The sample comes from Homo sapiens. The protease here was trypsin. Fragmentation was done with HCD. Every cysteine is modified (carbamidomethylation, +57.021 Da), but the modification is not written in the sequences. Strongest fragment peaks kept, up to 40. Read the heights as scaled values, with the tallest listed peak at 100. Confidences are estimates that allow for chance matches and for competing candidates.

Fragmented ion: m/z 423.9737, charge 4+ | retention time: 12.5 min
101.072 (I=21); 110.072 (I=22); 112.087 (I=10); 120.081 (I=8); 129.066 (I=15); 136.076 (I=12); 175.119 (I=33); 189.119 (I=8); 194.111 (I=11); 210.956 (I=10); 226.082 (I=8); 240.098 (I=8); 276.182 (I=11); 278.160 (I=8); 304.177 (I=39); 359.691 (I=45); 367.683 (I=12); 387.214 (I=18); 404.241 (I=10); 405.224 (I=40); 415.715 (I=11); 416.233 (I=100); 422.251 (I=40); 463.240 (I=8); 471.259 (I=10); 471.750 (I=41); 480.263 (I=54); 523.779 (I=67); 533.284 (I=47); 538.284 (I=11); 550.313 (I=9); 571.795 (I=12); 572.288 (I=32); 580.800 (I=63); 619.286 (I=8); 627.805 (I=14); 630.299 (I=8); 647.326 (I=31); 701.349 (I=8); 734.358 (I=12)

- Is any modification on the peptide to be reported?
  None.

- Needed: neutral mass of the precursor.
  The m/z less the proton mass (1.00728), all multiplied by 4, is 1691.866 Da.

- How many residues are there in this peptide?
  13 amino acid residues.

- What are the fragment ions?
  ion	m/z
Q immonium	101.07
H immonium	110.07
R-NH3 immonium	112.09
F immonium	120.08
Y immonium	136.08
y1	175.12
b3-H2O++	194.11
a2	276.18
y4++	278.16
b2	304.18
y5++	359.69
b6++	367.68
b3-H2O	387.21
b3	405.22
y6++	416.23
y7-H2O++	471.26
y7-NH3++	471.75
y7++	480.26
y8++	523.78
b4	533.28
y4-NH3	538.28
y9-H2O++	571.80
y9-NH3++	572.29
y9++	580.80
b5-NH3	630.30
b5	647.33
y5-NH3	701.35
b6	734.36

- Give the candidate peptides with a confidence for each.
  - RFTQNSQLYSHRR (0.99)

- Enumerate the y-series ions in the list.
  y1, y4, y5, y6, y7, y8 and y9.

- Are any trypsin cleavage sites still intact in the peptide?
  Missed sites: 2, after R1 and R12.

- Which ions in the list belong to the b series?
  b2, b3, b4, b5 and b6.